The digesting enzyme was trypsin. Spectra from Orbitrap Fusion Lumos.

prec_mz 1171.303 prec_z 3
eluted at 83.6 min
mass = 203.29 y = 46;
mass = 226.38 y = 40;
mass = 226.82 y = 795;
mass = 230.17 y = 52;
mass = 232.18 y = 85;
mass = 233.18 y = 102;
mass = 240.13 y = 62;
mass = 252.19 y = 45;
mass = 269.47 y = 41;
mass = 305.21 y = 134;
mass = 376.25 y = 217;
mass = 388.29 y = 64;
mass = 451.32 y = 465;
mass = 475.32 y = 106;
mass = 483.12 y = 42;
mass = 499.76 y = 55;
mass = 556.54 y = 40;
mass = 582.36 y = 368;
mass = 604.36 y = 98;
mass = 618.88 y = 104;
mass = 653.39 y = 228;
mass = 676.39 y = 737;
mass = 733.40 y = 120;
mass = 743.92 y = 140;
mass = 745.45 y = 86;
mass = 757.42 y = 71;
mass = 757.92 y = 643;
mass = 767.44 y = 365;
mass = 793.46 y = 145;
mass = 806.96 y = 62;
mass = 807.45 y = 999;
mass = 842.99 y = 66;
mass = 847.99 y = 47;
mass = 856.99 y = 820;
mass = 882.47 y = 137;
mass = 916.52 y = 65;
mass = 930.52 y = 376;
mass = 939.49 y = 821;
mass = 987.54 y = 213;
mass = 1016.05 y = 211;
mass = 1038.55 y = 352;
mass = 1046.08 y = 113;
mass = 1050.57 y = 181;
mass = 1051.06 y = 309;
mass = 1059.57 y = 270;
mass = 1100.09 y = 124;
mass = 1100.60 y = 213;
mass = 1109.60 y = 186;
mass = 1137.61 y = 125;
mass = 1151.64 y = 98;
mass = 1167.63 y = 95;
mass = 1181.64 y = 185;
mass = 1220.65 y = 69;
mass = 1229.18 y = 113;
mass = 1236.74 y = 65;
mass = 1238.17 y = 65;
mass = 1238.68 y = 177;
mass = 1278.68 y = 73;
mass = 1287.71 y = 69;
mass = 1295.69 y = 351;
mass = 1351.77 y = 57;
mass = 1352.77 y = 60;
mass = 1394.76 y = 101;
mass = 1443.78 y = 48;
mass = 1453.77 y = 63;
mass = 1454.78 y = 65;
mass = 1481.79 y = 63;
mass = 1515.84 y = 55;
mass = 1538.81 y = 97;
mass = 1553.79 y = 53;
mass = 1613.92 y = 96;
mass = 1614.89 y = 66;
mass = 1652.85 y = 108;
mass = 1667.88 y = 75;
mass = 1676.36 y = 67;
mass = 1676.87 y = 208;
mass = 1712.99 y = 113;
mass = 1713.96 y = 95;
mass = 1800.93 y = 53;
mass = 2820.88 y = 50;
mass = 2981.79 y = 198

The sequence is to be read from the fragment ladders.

The 3+ precursor at m/z 1171.303 corresponds to a neutral mass of 3510.887 Da.

y series, C-terminal end first, starting from the mass of water plus a proton (19.018):
y1 451.32: +432.30 = K(+304.21)
y2 582.36: +131.04 = M
y3 653.39: +71.03 = A
y4 767.44: +114.05 = N
y5 882.47: +115.03 = D
y6 939.49: +57.02 = G
y7 1038.55: +99.06 = V
y8 1151.64: +113.09 = L/I
y9 1238.68: +87.04 = S
y10 1295.69: +57.01 = G
y11 1394.76: +99.07 = V
y12 1481.79: +87.03 = S
y13 1538.81: +57.02 = G
y14 1652.85: +114.04 = N
From the final y ion to the full peptide (MH+): 1859.04 = unidentified residues

Stepping through the b ions from the N-terminus, beginning from a proton (1.007):
b1 376.25: +375.24 = A with the terminal +304.21
b2 475.32: +99.07 = V
b3 604.36: +129.04 = E
b4 733.40: +129.04 = E
b6 1236.74: +503.34 = a gap that may be A + K(+304.21) (this step gives no order)
b7 1351.77: +115.03 = D
b? 1712.99: +361.22 = unidentified residues

The complement of y 1652.85 lies 147.06 from b 1712.99: F

That gives (+304.21)-AVEE<503.34>D<361.22>FNGSVGSLVGDNAMK(+304.21); these steps do not settle the rest. Mass does not tell L from I, so L stands for either.

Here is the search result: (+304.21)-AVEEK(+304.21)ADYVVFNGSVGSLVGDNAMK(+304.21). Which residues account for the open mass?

503.34: K(+304.21)A, 503.339 by calculation
361.22: YVV, 361.200 by calculation
The peptide's calculated mass is 3510.885 Da.

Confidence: confident
Labelled peaks:
cleaved tag 305.21
b1 376.25
y1 451.32
b2 475.32
y2 582.36
b3 604.36
b6^2+ 618.88
y3 653.39
b7^2+ 676.39
b4 733.40
b8^2+ 757.92
y4 767.44
b9^2+ 807.45
b10-H2O^2+ 847.99
b10^2+ 856.99
y5 882.47
b11^2+ 930.52
y6 939.49
b12^2+ 987.54
b13^2+ 1016.05
y7 1038.55
b14-H2O^2+ 1050.57
b14-NH3^2+ 1051.06
b14^2+ 1059.57
b15-H2O^2+ 1100.09
b15-NH3^2+ 1100.60
b16^2+ 1137.61
y8 1151.64
y9-H2O 1220.65
b6 1236.74
y9 1238.68
y10-NH3 1278.68
y10 1295.69
b7 1351.77
b7 isotope 1352.77
y11 1394.76
y22^2+ 1454.78
y12 1481.79
y13 1538.81
y14 1652.85
b10 1712.99